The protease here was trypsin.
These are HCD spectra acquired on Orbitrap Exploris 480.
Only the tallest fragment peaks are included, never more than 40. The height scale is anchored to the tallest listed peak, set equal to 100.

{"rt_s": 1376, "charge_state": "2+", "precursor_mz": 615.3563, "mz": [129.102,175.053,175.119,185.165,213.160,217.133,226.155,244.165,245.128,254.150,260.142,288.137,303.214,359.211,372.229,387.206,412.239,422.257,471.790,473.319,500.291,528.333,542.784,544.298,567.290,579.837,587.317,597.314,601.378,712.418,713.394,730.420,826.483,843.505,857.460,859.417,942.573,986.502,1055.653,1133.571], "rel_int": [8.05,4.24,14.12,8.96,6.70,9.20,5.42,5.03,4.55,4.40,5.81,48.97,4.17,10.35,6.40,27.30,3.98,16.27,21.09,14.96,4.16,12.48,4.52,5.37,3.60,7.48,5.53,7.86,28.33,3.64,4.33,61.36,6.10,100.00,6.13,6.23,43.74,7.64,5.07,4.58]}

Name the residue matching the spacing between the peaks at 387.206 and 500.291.
A gap of 113.085 fits leucine or isoleucine (L/I), residue mass 113.084.

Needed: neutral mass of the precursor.
It comes to 1228.698 Da, via (m/z − 1.00728) × 2.

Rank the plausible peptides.
  ACIVLEQGLKR - firm

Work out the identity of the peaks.
175.053 -> b2 | 175.119 -> y1 | 185.165 -> internal IV-CO | 213.160 -> internal IV | 260.142 -> a3 | 288.137 -> b3 | 303.214 -> y2 | 359.211 -> a4 | 387.206 -> b4 | 422.257 -> y7²⁺ | 471.790 -> y8²⁺ | 473.319 -> y4 | 500.291 -> b5 | 528.333 -> y9²⁺ | 579.837 -> y10²⁺ | 601.378 -> y5 | 713.394 -> y6-NH3 | 730.420 -> y6 | 826.483 -> y7-NH3 | 843.505 -> y7 | 942.573 -> y8 | 1055.653 -> y9